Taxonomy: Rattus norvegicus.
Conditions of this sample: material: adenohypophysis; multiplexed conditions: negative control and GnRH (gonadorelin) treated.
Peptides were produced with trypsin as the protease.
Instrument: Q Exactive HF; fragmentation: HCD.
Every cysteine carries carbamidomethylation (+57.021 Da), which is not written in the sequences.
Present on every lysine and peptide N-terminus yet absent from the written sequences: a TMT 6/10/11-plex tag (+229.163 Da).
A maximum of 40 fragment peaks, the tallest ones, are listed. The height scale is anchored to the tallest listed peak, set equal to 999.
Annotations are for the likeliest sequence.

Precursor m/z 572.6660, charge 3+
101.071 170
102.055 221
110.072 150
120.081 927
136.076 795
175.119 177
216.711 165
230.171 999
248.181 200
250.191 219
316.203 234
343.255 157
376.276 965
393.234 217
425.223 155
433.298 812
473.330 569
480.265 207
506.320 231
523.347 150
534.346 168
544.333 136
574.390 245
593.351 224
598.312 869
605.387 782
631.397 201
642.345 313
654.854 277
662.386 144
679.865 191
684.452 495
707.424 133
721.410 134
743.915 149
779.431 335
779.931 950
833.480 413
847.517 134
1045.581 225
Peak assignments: y1 +K = 376.276, y2 +G = 433.298, y10^2+ = 662.386, b1 +Y = 393.234, b2 +I = 506.320, b3 +V = 605.387, b5 +PM = 833.480, immonium Y = 136.076, tag ion = 230.171
Match: YIVPMITVDGK, carrying a sodium ion in place of a proton (+21.982 Da) at an undetermined site
Confidence: 90%
Protein's organism: Rattus norvegicus; Neutral mass: 1714.976 Da